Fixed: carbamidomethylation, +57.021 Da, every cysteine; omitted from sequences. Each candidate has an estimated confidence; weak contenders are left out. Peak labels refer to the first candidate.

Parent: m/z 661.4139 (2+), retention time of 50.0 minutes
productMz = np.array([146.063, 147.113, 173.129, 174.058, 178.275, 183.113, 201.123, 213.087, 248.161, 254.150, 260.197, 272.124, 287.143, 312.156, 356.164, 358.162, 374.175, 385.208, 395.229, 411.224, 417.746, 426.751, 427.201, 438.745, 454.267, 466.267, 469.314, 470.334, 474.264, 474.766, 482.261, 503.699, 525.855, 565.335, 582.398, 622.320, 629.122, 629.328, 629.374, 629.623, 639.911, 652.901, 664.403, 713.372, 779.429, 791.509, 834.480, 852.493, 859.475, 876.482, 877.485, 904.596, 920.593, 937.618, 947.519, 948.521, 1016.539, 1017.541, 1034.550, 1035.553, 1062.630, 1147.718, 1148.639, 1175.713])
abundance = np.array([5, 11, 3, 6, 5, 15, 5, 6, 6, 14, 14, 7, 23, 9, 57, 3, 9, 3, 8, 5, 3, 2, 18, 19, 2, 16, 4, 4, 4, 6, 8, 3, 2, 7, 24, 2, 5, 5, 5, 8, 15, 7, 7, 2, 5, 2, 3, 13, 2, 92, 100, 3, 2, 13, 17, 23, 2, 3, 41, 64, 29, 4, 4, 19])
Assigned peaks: 147.113 is y1; 260.197 is y2; 470.334 is y4; 937.618 is y8; 469.314 is y8^2; 525.855 is y9^2; 582.398 is y10^2; 272.124 is b2; 385.208 is b3; 482.261 is b4; 852.493 is b7; 426.751 is b7^2; 1062.630 is b9; 1175.713 is b10; 920.593 is y8-NH3; 834.480 is b7-H2O; 417.746 is b7-H2O^2; 466.267 is b8-H2O^2; 454.267 is a4; 1147.718 is a10; 652.901 is parent-NH3^2
ID: (+43.01)-DLLPRLTPILK
Certainty: likely

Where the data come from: The study's record names Homo sapiens and Mus musculus. Digested with trypsin. Data were collected with HCD fragmentation on Orbitrap Fusion Lumos.